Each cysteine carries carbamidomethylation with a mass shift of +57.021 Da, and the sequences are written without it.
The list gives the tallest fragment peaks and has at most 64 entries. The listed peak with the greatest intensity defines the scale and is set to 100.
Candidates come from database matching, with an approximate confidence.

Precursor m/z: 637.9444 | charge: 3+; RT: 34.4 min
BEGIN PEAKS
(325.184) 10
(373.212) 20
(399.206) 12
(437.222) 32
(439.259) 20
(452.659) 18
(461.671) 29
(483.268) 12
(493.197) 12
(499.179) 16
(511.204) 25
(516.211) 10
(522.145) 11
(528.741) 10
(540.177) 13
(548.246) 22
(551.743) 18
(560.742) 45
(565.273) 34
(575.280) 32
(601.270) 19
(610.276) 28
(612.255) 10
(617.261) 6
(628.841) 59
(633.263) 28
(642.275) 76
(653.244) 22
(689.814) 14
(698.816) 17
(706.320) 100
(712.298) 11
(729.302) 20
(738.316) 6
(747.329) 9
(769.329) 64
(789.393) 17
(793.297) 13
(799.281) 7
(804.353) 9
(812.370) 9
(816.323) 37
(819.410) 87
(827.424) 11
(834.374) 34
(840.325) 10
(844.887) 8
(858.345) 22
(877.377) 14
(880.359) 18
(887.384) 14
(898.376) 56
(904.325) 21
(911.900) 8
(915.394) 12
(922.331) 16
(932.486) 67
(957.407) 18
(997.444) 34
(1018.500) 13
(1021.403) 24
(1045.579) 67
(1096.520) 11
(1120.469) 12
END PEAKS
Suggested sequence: SAENNLYVVEGM[Oxidation]QFDR + an aluminium ion in place of three protons (+23.958 Da) (site open) - highly likely
Observed mass: 1910.811 Da
Annotation:
* 437.222 = y3
* 452.659 = y7-H2O^2
* 461.671 = y7^2
* 499.179 = b5-NH3
* 511.204 = y8^2
* 516.211 = b5
* 528.741 = y9-CH4SO^2
* 548.246 = y4-NH3
* 551.743 = y9-H2O^2
* 560.742 = y9^2
* 565.273 = y4
* 610.276 = y10-CH4SO^2
* 612.255 = b6-NH3
* 633.263 = y10-H2O^2
* 642.275 = y10^2
* 689.814 = y11-H2O^2
* 698.816 = y11^2
* 712.298 = y5
* 747.329 = y12-NH3^2
* 769.329 = y6
* 804.353 = y13-NH3^2
* 877.377 = y14^2
* 904.325 = y7-H2O
* 922.331 = y7
* 957.407 = y8-CH4SO
* 1021.403 = y8
* 1120.469 = y9

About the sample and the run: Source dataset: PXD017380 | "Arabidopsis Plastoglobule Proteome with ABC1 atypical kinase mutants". This one is from Arabidopsis thaliana. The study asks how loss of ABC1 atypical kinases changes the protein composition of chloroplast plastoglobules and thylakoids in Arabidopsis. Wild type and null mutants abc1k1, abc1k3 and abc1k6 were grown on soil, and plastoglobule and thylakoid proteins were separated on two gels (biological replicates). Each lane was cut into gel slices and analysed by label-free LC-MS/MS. Experimental condition: strain: Col-0; time: 2.5 weeks growth; medium: soil, 16 hour photoperiod. Peptides were generated by digestion with trypsin. Spectra were acquired on Q Exactive.